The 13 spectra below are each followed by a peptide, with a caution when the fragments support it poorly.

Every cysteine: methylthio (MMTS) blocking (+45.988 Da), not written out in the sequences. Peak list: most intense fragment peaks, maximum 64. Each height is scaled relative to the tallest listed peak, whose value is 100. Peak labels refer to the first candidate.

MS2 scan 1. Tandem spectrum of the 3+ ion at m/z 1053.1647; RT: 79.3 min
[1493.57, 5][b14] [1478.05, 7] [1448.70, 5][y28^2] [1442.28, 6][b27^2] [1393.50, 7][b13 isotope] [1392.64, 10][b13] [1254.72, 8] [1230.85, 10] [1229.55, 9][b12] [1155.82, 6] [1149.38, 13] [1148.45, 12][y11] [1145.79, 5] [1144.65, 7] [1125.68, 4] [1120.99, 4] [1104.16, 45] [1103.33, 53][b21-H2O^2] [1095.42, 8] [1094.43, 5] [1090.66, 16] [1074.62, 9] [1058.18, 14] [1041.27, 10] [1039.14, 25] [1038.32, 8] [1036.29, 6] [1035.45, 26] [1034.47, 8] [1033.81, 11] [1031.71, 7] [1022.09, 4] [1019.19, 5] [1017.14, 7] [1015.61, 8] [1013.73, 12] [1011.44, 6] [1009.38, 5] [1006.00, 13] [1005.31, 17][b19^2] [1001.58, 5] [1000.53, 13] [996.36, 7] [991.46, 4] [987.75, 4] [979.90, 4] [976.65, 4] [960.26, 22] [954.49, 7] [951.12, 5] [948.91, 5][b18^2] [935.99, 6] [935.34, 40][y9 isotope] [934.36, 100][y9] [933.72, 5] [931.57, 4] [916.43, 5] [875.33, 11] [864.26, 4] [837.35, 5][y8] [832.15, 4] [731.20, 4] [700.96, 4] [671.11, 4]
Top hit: NFPPSQDASGDLYTTSSQLTLPATQCLAGK
Confidence in the match: 0.90
Formula: C135H213N35O48S2
Calculated mass: 3156.4744 Da
Cleavages seen: 9 of 29
From protein: Immunoglobulin heavy constant alpha 1 (IGHA1, P01876)
Position in protein: 52-81
Observed mass: 3156.472 Da

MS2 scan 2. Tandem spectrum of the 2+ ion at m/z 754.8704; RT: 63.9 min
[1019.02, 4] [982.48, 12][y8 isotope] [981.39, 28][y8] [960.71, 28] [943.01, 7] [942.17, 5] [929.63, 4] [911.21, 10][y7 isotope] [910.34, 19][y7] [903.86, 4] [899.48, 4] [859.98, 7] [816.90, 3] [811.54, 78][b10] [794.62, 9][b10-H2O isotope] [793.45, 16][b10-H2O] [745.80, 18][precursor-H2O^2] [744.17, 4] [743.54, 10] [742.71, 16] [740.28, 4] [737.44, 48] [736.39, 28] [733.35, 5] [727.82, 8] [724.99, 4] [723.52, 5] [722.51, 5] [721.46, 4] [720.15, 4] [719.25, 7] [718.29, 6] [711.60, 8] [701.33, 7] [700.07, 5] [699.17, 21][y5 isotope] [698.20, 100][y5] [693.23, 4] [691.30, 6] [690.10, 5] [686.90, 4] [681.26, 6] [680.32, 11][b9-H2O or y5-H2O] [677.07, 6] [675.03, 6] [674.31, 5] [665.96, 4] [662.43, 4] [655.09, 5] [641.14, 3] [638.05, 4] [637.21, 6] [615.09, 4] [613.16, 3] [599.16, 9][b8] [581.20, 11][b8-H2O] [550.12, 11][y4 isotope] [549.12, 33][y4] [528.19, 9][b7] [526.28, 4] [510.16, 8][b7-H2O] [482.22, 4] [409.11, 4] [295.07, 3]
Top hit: GVAGGSVAVLCPYNR
Confidence in the match: 0.99
Formula: C64H105N19O19S2
Calculated mass: 1507.7276 Da
Cleavages seen: 4 of 14
From protein: Polymeric immunoglobulin receptor (PIGR, P01833)
Position in protein: 361-375
Observed mass: 1507.726 Da

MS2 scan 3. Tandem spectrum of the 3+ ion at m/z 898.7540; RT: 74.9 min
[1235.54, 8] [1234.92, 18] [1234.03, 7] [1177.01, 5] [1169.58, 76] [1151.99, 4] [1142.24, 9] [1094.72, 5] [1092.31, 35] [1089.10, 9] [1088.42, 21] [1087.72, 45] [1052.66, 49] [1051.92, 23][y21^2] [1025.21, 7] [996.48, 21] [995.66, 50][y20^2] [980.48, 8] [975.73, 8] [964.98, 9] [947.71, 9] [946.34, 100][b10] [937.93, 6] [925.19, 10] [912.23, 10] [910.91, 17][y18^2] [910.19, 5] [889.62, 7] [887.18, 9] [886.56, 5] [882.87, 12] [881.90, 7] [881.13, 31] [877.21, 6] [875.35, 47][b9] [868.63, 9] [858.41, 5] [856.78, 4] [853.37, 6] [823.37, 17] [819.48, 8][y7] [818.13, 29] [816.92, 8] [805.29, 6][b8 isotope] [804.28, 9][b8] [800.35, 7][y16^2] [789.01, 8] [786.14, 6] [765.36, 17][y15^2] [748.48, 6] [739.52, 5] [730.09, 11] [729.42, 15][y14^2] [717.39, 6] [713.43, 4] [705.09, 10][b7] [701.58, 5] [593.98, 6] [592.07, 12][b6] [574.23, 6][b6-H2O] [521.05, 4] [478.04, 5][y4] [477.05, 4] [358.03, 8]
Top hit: EGGQYGLVAACAAGGQGHAMIVEAYPK
Confidence in the match: 0.90
Formula: C116H180N32O36S3
Calculated mass: 2693.2400 Da
Cleavages seen: 10 of 26
From protein: Trifunctional enzyme subunit beta, mitochondrial (HADHB, P55084)
Position in protein: 448-474
Observed mass: 2693.240 Da

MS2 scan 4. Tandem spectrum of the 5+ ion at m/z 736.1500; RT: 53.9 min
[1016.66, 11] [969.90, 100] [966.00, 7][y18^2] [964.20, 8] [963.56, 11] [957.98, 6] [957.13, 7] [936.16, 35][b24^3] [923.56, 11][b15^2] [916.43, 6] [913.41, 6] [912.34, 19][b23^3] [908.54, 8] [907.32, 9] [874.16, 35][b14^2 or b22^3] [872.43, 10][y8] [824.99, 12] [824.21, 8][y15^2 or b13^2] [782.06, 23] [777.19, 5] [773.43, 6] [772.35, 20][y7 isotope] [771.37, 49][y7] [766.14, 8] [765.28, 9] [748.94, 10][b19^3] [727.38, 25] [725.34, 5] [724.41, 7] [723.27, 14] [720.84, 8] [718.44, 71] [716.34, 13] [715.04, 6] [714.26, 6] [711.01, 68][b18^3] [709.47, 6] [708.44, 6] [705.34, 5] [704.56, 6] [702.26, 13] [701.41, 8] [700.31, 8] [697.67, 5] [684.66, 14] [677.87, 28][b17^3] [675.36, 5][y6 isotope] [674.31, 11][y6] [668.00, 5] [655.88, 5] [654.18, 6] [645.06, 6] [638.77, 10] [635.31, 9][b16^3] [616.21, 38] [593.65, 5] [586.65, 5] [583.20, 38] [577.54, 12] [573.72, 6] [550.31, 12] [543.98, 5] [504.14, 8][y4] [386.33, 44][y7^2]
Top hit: KNHEEEM(ox)KEFSNQVVGQVNVEM(ox)DATPGIDLTR
Confidence in the match: 0.95
Formula: C153H246N44O57S2
Calculated mass: 3675.7145 Da
Cleavages seen: 11 of 31
From protein: Keratin, type I cytoskeletal 13 (KRT13, P13646)
Position in protein: 241-272
Observed mass: 3675.714 Da

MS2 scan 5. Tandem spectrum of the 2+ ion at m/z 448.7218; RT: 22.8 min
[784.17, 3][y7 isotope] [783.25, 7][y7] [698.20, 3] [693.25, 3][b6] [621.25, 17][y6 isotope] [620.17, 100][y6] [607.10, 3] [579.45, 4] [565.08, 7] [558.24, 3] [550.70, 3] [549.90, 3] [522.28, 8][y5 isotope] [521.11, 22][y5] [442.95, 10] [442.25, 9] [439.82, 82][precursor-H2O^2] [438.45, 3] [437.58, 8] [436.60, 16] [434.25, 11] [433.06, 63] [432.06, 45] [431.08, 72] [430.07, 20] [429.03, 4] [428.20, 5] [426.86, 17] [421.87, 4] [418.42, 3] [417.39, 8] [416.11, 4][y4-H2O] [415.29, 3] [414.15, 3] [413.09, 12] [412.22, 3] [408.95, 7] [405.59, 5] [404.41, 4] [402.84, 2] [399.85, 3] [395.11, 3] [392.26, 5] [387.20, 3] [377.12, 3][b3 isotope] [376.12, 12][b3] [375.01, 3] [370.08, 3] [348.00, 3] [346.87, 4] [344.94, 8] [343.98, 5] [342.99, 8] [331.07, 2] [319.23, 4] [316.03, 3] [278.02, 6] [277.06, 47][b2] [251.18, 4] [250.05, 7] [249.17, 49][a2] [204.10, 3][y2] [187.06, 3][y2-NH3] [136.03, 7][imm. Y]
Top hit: IYVSDDGK
Confidence in the match: 0.85
Formula: C39H61N9O15
Calculated mass: 895.4287 Da
Cleavages seen: 4 of 7
Observed mass: 895.429 Da

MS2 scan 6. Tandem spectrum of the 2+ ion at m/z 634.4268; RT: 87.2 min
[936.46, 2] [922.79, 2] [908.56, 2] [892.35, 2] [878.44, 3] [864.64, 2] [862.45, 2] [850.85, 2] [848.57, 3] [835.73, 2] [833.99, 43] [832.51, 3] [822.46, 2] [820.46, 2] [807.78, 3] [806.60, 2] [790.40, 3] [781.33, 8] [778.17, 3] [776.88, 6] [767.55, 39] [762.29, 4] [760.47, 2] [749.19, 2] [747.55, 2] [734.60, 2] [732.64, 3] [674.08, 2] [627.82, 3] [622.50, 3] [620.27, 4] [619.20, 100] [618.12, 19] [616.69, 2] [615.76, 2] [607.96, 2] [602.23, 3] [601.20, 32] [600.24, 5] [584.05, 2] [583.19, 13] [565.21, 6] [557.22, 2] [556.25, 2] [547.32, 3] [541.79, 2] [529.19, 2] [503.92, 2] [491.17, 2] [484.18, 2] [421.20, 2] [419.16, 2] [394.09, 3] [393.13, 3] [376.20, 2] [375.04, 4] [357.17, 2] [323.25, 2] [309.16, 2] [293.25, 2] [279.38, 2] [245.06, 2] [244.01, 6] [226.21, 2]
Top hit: no reliable match
Observed mass: 1266.839 Da

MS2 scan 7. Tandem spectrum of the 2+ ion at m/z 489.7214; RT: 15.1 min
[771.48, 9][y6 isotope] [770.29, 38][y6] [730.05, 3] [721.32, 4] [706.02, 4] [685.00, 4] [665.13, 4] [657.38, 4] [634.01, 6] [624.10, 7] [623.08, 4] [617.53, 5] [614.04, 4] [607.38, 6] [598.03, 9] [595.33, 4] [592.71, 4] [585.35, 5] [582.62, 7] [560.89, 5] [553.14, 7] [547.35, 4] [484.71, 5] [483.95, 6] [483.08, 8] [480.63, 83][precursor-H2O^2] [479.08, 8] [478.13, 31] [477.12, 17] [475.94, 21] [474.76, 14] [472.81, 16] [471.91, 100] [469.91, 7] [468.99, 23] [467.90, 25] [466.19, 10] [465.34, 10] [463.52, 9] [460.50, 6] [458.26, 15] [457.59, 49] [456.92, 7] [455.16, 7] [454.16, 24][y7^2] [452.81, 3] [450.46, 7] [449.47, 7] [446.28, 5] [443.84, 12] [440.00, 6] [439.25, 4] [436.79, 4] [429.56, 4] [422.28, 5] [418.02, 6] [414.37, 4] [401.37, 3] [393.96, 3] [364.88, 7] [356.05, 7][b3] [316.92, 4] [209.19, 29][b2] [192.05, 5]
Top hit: AHFEEAM(ox)K
Confidence in the match: 0.55
Observed mass: 977.428 Da

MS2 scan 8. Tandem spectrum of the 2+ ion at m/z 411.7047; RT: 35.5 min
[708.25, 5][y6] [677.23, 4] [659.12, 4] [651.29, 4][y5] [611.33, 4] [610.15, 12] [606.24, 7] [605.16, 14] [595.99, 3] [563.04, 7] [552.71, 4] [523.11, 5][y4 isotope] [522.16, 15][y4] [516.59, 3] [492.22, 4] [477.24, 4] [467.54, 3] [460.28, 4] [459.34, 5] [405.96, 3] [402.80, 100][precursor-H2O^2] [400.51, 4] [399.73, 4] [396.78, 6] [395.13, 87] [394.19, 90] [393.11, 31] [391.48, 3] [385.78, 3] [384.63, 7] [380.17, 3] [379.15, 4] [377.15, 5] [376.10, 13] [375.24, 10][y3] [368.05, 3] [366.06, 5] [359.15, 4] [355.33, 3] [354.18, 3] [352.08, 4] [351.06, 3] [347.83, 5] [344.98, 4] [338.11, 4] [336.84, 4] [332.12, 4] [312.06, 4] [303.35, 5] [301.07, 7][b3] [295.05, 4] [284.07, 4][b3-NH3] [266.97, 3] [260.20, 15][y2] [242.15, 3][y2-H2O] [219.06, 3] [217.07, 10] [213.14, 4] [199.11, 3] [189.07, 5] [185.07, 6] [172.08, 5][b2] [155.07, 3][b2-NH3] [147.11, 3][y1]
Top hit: NGEFDIK
Confidence in the match: 0.95
Formula: C36H55N9O13
Calculated mass: 821.3919 Da
Cleavages seen: 6 of 6
Observed mass: 821.395 Da

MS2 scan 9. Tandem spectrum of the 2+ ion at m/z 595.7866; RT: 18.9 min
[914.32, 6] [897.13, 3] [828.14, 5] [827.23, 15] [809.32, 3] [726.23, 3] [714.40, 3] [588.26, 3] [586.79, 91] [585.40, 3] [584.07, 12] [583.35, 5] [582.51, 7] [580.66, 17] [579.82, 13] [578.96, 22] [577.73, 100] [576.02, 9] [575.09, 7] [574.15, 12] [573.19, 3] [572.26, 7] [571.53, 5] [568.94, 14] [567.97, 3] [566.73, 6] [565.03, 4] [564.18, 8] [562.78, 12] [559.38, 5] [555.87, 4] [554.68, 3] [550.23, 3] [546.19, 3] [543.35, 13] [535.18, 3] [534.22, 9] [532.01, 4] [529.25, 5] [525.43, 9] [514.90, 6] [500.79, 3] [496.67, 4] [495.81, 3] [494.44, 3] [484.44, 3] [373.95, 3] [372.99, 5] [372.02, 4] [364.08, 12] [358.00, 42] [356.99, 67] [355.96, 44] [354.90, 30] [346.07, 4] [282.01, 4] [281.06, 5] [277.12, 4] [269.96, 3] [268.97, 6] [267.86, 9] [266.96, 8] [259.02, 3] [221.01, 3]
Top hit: none found
Observed mass: 1189.559 Da

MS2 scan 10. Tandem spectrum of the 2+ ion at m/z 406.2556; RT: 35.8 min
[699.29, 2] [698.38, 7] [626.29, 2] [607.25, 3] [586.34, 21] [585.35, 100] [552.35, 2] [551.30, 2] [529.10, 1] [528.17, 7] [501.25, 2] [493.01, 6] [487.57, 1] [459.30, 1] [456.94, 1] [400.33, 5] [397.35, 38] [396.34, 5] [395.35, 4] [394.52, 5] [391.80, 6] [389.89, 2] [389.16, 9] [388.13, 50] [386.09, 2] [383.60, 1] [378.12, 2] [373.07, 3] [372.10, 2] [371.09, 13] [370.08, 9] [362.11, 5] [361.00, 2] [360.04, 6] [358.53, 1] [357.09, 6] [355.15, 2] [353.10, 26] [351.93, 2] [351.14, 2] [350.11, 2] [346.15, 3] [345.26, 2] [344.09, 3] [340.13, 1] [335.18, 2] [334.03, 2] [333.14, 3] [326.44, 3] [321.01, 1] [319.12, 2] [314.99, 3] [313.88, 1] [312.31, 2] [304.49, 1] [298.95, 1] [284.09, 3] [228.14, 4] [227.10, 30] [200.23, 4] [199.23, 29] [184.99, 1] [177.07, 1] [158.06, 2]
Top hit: no confident match
Observed mass: 810.497 Da

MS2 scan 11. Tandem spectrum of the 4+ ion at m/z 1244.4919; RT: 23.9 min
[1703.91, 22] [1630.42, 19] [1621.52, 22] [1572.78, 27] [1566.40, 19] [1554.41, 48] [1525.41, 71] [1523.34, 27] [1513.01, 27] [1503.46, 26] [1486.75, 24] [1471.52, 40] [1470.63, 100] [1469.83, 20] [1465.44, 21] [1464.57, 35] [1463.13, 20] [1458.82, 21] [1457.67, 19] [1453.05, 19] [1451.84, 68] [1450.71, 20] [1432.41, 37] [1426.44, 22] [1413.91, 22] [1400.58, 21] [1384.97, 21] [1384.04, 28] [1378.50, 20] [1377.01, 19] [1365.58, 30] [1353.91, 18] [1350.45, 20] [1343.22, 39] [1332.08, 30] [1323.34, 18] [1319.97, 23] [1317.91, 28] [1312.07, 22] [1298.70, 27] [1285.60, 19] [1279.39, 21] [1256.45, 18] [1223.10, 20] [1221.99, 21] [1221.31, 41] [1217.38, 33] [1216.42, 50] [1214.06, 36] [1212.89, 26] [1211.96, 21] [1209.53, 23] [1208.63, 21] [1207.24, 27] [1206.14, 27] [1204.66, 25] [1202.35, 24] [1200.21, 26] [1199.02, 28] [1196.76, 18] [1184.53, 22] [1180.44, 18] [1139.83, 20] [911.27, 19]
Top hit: unknown
Observed mass: 4973.938 Da

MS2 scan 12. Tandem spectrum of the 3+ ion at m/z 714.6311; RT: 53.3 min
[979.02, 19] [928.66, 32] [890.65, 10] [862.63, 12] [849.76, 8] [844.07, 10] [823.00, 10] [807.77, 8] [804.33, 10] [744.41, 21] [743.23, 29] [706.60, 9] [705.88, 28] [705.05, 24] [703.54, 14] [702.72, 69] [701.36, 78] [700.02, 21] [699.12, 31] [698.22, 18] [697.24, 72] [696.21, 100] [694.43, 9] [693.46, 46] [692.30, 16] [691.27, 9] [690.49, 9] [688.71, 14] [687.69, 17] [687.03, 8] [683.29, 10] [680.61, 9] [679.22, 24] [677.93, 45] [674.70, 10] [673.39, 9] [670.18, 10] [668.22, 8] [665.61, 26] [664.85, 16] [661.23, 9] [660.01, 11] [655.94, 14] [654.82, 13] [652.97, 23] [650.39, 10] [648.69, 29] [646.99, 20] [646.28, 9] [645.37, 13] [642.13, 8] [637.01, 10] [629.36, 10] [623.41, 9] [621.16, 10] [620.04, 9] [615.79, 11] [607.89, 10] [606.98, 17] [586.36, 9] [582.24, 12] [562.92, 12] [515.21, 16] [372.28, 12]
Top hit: none found
Observed mass: 2140.871 Da

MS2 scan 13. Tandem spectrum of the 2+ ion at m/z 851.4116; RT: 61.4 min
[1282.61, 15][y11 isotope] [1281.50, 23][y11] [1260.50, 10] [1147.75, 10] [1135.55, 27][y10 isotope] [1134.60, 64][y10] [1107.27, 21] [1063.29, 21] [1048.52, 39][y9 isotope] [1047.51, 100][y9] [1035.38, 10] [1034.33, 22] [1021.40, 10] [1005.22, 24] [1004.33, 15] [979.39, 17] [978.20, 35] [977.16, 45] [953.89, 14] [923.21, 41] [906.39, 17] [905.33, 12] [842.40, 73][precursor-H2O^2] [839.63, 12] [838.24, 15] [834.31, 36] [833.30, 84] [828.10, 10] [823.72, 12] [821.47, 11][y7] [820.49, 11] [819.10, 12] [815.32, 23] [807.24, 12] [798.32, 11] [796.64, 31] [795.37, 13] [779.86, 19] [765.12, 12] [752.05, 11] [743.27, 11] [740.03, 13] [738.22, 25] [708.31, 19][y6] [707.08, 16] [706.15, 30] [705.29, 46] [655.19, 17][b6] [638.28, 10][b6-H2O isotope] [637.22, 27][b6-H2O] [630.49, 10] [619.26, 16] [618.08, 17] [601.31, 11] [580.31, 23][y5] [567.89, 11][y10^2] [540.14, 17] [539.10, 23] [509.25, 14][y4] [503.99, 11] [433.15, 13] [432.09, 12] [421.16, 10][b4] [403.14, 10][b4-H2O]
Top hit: FGSEFSPELQASFQK
Confidence in the match: 0.98
Formula: C78H112N18O25
Calculated mass: 1700.8046 Da
Cleavages seen: 7 of 14
From protein: Hemoglobin fetal subunit beta (P02081)
Position in protein: 117-131
Observed mass: 1700.809 Da

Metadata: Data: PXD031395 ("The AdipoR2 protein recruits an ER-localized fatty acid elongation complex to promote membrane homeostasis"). Species in the dataset: Caenorhabditis elegans and Homo sapiens. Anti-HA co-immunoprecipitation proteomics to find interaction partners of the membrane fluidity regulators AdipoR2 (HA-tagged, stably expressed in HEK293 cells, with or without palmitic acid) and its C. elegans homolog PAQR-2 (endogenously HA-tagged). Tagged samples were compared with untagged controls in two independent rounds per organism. Digestion protease: trypsin. Fragmentation method: CID. MS2 resolution: low (0.5 m/z tolerance).